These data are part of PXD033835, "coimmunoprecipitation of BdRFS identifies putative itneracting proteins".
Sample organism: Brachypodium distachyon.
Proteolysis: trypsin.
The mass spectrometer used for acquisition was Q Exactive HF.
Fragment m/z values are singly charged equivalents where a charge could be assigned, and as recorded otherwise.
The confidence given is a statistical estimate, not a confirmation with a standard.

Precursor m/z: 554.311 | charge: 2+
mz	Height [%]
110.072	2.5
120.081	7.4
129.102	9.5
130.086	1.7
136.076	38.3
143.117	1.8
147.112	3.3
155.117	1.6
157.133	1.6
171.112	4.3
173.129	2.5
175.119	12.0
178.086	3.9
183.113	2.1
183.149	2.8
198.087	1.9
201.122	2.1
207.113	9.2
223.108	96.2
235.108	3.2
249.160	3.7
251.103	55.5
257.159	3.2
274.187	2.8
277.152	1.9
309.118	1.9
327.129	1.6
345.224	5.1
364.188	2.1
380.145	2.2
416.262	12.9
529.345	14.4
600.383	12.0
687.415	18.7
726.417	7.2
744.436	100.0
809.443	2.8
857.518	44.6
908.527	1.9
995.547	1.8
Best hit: SYIGSALAAVR [near certain]
Modified residues: none
Elemental formula: C49H82N14O15
Monoisotopic mass: 1106.6084 Da
Matched intensity: 84%
Cleavages seen: 9 of 10
Protein match: 4-hydroxy-7-methoxy-3-oxo-3,4-dihydro-2H-1,4-benzoxazin-2-yl glucosidebeta-D-glucosidase (BRADI_2g59650v3, I1HUV1)
Protein positions: 422-432
Observed mass: 1106.607 Da
Order not shown by the fragments: S1-Y2
Peak annotations:
y8	744.436
a2	223.108
b2	251.103
y9	857.518
imm(Y)	136.076
y7	687.415
y5	529.345
y4	416.262
y1	175.119
y6	600.383
y3	345.224
int(IG)	171.112
y2-17	257.159
y2	274.187
b3	364.188
int(IG-28)	143.117